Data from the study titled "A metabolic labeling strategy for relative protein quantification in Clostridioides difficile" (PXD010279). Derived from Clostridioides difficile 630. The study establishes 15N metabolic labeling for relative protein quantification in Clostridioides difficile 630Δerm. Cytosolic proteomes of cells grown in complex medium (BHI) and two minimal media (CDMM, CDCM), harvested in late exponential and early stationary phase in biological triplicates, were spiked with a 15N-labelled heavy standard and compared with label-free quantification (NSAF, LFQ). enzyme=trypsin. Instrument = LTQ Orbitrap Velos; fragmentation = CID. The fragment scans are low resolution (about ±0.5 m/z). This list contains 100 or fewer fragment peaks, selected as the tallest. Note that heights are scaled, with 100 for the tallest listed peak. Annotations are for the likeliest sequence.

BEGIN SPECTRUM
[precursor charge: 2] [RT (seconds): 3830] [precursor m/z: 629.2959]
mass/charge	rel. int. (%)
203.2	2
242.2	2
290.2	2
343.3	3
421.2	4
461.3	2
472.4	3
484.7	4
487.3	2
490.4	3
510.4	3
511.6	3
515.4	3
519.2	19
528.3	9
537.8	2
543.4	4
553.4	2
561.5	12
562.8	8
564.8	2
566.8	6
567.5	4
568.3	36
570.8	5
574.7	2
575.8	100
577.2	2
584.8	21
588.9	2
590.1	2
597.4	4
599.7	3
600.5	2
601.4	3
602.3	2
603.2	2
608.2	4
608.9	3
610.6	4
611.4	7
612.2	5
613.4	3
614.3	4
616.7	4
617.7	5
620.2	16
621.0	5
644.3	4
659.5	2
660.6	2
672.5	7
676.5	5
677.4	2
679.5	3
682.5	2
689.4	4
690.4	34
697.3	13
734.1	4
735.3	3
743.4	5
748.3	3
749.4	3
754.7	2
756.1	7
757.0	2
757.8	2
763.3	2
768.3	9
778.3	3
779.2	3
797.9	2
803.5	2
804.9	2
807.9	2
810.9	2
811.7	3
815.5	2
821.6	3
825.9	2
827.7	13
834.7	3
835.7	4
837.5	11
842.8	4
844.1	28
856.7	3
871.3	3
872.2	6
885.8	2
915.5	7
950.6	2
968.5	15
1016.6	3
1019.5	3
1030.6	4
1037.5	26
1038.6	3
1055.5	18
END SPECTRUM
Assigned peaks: 203.2 (y2), 343.3 (b3), 421.2 (y4), 472.4 (b4-18), 490.4 (b4), 543.4 (b5-18), 561.5 (b5), 568.3 (y5), 620.2 (parent-18^2), 672.5 (b6-18), 690.4 (b6), 697.3 (y6), 768.3 (y7), 837.5 (b7), 915.5 (y8), 968.5 (b8), 1037.5 (b9-18), 1055.5 (b9)
Peptide: IQTFAEM(ox)MSLA - fairly high, 85%; alternatively IQTFAEMM(ox)SLA - very low, 10%
Too few site-determining ions to place the modification firmly.
Formula: C54H88N12O18S2 | Mass error: -0.7 ppm | Intensity explained: 34% | Backbone bonds with an ion: 7 of 10 | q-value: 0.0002 | Source protein: (R)-2-hydroxyisocaproyl-CoA dehydratase beta subunit (hadC, Q5U923) | Taxon: Clostridioides difficile | Neutral mass: 1256.577 Da | Order taken from the database: I1-T3, L10-A11